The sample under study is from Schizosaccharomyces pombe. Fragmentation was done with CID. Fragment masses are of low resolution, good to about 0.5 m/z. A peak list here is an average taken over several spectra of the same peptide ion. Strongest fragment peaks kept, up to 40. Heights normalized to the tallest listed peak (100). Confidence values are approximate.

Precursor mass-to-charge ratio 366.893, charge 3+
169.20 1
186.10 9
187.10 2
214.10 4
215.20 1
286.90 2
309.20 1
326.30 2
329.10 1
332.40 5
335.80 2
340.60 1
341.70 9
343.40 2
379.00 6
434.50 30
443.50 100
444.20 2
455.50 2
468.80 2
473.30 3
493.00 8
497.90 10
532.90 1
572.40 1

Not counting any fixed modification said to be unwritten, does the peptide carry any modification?
No, none to report.

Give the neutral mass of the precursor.
With 1.00728 as the proton mass, (m/z − 1.00728) × 3 = 1097.657 Da.

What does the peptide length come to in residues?
A total of 10 residues.

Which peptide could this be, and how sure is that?
  NVEALVLRGK	99%

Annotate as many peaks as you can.
473.30 → y4
572.40 → y5
286.90 → y5^2
379.00 → y7^2
443.50 → y8^2
493.00 → y9^2
214.10 → b2
434.50 → y8-H2O^2
186.10 → a2 or y2-H2O